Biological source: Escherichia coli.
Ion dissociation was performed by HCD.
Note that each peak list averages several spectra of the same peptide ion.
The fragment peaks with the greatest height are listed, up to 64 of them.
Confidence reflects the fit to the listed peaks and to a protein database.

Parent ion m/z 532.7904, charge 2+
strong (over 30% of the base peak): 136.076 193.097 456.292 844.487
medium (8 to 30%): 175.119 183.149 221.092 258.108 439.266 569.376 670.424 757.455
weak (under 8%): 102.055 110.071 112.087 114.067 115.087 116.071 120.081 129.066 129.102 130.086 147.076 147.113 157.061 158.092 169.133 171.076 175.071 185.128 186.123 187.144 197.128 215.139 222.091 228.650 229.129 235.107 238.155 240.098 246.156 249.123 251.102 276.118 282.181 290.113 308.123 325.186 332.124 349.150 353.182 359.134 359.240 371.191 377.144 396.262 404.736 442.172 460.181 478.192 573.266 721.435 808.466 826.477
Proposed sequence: GYSSTIPIAR (prob. 99%)
Molecular formula: C47H77N13O15; Monoisotopic mass: 1063.5662 Da; Matched intensity: 84%; Protein: Trimethylamine-N-oxide reductase 1 (torA, P33225); Residues: 444-453; Taxon: Escherichia coli; Order not shown by the fragments: G1-Y2
Ion assignments:
112.087: imm(R-NH3)
136.076: imm(Y)
147.076: internal SS-CO
157.061: internal SS-H2O
158.092: y1-NH3
175.071: internal SS
175.119: y1
185.128: internal IA
187.144: internal TI-CO
193.097: a2
197.128: internal TI-H2O
215.139: internal TI
221.092: b2
222.091: b2 M+1
229.129: y2-NH3
246.156: y2
251.102: internal YS
258.108: internal SST-H2O
276.118: internal SST
282.181: internal PIA
290.113: b3-H2O
308.123: b3
359.240: y3
377.144: b4-H2O
439.266: y4-NH3
456.292: y4
478.192: b5-H2O
569.376: y5
670.424: y6
757.455: y7
826.477: y8-H2O
844.487: y8